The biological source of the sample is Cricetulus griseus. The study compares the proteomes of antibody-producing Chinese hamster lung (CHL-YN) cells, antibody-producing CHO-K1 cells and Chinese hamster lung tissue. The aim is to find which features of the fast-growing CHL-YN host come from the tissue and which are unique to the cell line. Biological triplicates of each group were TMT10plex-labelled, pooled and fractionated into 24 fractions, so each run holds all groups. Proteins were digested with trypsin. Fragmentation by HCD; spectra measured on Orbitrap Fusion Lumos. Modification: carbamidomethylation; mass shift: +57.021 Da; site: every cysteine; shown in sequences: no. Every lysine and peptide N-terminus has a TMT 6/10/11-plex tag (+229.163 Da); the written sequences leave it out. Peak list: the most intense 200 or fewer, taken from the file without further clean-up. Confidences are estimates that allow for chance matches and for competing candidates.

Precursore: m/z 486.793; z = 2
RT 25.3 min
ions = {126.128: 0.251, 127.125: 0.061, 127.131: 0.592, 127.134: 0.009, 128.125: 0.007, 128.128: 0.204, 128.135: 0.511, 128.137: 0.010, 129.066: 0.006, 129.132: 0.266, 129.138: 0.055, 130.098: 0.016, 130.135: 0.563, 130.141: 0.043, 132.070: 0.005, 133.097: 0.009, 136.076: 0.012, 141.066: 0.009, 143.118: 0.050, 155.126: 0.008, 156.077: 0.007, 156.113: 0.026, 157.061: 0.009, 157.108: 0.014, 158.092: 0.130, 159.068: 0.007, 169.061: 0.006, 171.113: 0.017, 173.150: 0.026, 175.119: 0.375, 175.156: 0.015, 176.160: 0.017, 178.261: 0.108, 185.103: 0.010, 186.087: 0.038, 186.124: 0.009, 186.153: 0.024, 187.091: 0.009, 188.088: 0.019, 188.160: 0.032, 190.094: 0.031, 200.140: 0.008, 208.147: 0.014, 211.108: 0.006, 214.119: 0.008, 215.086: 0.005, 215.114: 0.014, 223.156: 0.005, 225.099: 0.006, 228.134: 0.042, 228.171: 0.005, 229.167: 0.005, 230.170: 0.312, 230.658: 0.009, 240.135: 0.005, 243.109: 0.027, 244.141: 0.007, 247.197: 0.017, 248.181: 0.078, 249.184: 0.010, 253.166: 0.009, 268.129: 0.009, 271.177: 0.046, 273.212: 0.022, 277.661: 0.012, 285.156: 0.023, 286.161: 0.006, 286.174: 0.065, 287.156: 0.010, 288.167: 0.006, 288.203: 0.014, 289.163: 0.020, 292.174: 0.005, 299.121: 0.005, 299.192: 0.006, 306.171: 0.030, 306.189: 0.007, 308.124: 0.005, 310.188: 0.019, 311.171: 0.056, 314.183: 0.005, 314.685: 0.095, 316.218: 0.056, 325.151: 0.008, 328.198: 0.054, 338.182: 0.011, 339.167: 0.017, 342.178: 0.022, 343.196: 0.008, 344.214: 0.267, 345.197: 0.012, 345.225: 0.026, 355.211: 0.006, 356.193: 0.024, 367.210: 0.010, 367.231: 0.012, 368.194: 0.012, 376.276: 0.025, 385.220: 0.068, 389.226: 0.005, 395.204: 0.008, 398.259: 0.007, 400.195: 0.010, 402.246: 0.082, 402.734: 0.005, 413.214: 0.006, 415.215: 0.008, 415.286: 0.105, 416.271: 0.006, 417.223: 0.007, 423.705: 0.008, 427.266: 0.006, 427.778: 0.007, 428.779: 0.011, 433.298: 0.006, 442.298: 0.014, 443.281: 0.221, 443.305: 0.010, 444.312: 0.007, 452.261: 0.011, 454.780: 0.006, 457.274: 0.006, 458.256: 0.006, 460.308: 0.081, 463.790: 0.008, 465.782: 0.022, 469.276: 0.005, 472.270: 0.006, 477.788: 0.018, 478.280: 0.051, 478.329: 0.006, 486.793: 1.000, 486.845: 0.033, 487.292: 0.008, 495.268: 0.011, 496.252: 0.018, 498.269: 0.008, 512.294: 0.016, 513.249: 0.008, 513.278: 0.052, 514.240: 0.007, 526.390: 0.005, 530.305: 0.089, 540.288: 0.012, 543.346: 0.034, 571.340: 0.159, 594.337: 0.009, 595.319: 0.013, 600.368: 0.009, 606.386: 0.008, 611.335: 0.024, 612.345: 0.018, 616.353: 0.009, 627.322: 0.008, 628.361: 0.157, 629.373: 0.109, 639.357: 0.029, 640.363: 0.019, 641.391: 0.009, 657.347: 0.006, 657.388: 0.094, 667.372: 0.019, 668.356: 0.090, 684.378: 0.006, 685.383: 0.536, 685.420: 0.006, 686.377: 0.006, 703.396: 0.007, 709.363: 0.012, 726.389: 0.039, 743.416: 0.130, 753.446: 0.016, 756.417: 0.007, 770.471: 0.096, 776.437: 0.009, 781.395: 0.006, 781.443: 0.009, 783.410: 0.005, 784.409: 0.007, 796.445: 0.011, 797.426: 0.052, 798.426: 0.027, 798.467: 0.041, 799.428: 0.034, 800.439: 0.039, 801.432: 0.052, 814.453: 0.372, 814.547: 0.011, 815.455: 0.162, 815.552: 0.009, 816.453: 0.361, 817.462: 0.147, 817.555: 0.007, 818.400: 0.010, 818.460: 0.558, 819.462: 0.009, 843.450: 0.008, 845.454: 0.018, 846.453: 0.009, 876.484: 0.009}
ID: NVQGGIR
Probability correct: 0.99
Alternative assignments: n/a
Modifications: only the fixed ones; Calculated mass: 971.5715 Da; Bonds covered: 6 of 6; Observed mass: 971.571 Da; Order not shown by the fragments: none
Assignments: 175.119 -> y1 +R; 288.203 -> y2 +I; 345.225 -> y3 +G; 402.246 -> y4 +G; 530.305 -> y5 +Q; 629.373 -> y6 +V; 344.214 -> b1 +N; 443.281 -> b2 +V; 571.340 -> b3 +Q; 628.361 -> b4 +G; 685.383 -> b5 +G; 798.467 -> b6 +I; 157.108 -> y1-18; 158.092 -> y1-17; 271.177 -> y2-17; 328.198 -> y3-17; 385.220 -> y4-17; 513.278 -> y5-17; 611.335 -> b4-17; 667.372 -> b5-18; 668.356 -> b5-17; 781.443 -> b6-17; 316.218 -> a1; 415.286 -> a2; 543.346 -> a3; 600.368 -> a4; 657.388 -> a5; 770.471 -> a6; 477.788 -> prec-18^2; 478.280 -> prec-17^2; 486.793 -> prec^2; 143.118 -> internal GI-28; 171.113 -> internal GI; 186.087 -> internal QG; 200.140 -> internal VQ-28; 228.134 -> internal VQ; 243.109 -> internal QGG; 285.156 -> internal VQG; 342.178 -> internal VQGG; 356.193 -> internal QGGI; 230.170 -> tag ion; 126.128 -> reporter ion; 127.125 -> reporter ion; 127.131 -> reporter ion; 127.134 -> reporter ion; 128.125 -> reporter ion; 128.128 -> reporter ion; 128.135 -> reporter ion; 128.137 -> reporter ion; 129.132 -> reporter ion; 129.138 -> reporter ion; 130.135 -> reporter ion; 130.141 -> reporter ion; 187.091 -> internal QG M+1; 286.161 -> internal VQG M+1; 487.292 -> prec^2 M+1